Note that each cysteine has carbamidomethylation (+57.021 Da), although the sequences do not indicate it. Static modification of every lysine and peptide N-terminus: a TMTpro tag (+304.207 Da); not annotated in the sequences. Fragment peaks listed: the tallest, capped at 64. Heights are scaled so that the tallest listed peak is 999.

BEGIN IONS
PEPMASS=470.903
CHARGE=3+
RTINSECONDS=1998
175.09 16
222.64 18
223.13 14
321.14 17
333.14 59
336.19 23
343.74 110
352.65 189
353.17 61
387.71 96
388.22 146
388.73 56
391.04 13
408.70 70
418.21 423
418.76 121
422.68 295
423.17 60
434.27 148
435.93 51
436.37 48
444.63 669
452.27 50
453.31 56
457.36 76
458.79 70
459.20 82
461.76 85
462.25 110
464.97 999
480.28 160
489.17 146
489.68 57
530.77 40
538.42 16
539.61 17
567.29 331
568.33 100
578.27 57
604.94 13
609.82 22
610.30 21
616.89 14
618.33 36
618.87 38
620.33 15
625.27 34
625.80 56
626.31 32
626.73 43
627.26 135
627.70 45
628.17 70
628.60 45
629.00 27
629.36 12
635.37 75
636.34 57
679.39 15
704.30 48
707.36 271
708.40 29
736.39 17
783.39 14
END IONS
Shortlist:
1. ESGEHSFGTR (99%)
Molecular formula: C53[13C]7H92N16[15N]2O21
Explained intensity: 47%
Cleavages seen: 7 of 9
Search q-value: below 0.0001
Protein's organism: Streptomyces formicae
Peak annotations:
333.14: y3
343.74: y6-H2O++
352.65: y6++
422.68: b5++
434.27: b1
462.25: y4-H2O
464.97: precursor-H2O+++
480.28: y4
489.17: y9++
567.29: y5
578.27: b3
618.87: b9++
704.30: y6
707.36: b4
708.40: b4 isotope

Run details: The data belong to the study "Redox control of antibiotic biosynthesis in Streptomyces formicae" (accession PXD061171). Origin (species): Streptomyces formicae. The sample: material: whole-cell biomass; medium: SFM agar; time: 5 days growth. Protease for the digest: trypsin. Note that the data were acquired on Orbitrap Eclipse with CID fragmentation. The fragment scans are low resolution (about ±0.5 m/z).